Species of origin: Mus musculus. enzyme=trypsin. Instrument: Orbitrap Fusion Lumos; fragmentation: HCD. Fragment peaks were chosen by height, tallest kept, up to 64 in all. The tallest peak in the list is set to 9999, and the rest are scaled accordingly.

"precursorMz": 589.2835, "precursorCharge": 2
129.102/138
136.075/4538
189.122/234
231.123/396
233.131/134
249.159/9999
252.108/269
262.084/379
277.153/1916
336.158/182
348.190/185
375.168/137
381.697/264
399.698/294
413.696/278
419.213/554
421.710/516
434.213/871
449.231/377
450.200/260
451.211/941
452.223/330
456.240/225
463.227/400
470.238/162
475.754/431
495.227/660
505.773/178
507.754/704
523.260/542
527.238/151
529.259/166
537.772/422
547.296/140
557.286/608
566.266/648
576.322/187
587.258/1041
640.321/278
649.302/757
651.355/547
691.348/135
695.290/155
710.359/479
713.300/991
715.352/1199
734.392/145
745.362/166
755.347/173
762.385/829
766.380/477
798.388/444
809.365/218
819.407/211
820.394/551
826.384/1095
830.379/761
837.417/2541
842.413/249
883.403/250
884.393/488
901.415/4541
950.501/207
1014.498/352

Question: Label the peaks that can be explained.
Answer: 189.122 = y2+; 336.158 = y3+; 450.200 = y4+; 587.258 = y5+; 715.352 = y6+; 830.379 = y7+; 901.415 = y8+; 451.211 = y8++; 1014.498 = y9+; 507.754 = y9++; 277.153 = b2+; 348.190 = b3+; 842.413 = b7+; 421.710 = b7++; 495.227 = b8++; 523.260 = y5-CH4SO+; 651.355 = y6-CH4SO+; 766.380 = y7-CH4SO+; 837.417 = y8-CH4SO+; 883.403 = y8-H2O+; 884.393 = y8-NH3+; 419.213 = y8-CH4SO++; 950.501 = y9-CH4SO+; 475.754 = y9-CH4SO++; 710.359 = b6-H2O+; 249.159 = a2+; 557.286 = p-CH4SO++; 252.108 = HN internal; 262.084 = NM(ox) internal; 375.168 = NM(ox)L internal; 452.223 = ADKH internal; 527.238 = KHNM(ox) internal; 136.075 = Y immonium

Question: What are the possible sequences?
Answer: YIADKHNM(ox)LG (prob. 99%)

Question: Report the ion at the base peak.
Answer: m/z 249.159 is a2+: the first 2 residues (YI), charge 1+, minus CO.

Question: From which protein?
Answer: Glutathione S-transferase class-mu 26 kDa isozyme (P08515, Schistosoma japonicum), residues 74 to 83.

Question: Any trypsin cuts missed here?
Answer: 1; cleavage was missed after K5.